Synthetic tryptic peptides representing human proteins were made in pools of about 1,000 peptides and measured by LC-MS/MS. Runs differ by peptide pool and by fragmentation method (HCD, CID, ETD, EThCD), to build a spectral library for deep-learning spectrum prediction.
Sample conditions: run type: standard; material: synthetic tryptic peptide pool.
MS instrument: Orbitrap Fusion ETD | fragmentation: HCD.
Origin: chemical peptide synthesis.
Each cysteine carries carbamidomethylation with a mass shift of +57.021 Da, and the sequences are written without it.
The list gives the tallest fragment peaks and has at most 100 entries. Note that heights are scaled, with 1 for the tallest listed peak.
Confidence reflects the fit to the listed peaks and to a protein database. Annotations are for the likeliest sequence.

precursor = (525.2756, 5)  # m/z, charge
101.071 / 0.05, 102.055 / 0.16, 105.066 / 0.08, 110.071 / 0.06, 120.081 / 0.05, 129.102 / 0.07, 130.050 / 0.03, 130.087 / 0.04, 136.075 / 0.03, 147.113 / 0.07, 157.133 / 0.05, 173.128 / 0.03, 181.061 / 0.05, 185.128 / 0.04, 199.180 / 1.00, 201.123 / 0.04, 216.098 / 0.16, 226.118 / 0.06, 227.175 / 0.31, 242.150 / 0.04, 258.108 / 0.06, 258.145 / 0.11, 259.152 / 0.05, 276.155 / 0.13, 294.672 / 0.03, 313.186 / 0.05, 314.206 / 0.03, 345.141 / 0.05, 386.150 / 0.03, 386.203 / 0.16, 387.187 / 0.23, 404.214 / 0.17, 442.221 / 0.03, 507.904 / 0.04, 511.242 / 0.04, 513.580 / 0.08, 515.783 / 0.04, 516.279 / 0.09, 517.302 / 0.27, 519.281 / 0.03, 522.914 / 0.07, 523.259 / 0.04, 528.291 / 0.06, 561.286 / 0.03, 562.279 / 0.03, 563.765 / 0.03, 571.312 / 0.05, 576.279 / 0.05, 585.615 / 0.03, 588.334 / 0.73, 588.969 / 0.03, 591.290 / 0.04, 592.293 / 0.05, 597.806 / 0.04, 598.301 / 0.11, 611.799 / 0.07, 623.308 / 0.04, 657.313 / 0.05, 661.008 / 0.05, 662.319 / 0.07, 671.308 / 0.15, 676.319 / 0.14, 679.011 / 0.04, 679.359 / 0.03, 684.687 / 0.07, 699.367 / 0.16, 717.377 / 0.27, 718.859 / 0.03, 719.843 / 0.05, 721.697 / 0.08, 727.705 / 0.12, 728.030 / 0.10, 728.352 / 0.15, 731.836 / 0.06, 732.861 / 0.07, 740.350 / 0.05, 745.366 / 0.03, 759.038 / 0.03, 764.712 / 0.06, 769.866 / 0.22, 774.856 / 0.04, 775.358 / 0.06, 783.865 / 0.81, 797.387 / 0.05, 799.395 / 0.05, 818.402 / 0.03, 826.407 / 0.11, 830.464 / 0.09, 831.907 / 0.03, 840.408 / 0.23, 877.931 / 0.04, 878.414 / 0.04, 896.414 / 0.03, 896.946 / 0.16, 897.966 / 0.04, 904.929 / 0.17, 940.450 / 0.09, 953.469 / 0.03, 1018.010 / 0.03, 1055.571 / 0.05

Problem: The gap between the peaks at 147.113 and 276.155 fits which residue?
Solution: The separation is 129.042, consistent with glutamate (E) at residue mass 129.043.

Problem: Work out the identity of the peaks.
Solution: 147.11: y1; 276.16: y2; 404.21: y3; 517.30: y4; 259.15: y4(2+); 588.33: y5; 294.67: y5(2+); 717.38: y6; 830.46: y7; 1055.57: y9; 528.29: y9(2+); 745.37: y12(2+); 877.93: y14(2+); 585.62: y14(3+); 623.31: y15(3+); 661.01: y16(3+); 684.69: y17(3+); 727.71: y18(3+); 799.40: y20(3+); 227.18: b2; 314.21: b3; 571.31: b5; 523.26: b13(3+); 896.95: b15(2+); 598.30: b15(3+); 1018.01: b17(2+); 679.01: b17(3+); 129.10: y1-H2O; 130.09: y1-NH3; 258.15: y2-H2O; 386.20: y3-H2O; 387.19: y3-NH3; 699.37: y6-H2O; 519.28: y9-H2O(2+); 199.18: a2; 157.13: internal AL-CO; 173.13: internal IS-CO; 185.13: internal AL; 201.12: internal IS; 216.10: internal SQ; 226.12: internal PQ; 242.15: internal QL; 258.11: internal QE; 313.19: internal ALQ; 345.14: internal SQE; 386.15: internal CPQ; 101.07: imm Q; 102.06: imm E; 110.07: imm H; 728.03: y18(3+)+i

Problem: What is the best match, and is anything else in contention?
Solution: LISQEALLHQHHCPQLEALQEK
Assignment confidence: almost certain
Lower-ranked matches: none

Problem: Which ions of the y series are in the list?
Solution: y1, y2, y3, y4, y5, y6, y7, y9, y12, y14, y15, y16, y17, y18 and y20.

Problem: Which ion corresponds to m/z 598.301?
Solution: The ion observed at m/z 598.301 is b15(3+). It represents the first 15 residues (LISQEALLHQHHCPQ), charge 3+.

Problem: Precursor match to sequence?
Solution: Referenced to the computed m/z of 525.2750, the error is +1.2 ppm.

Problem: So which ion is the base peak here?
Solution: The peak at m/z 199.180 comes from a2, that is, the first 2 residues (LI), charge 1+, minus CO.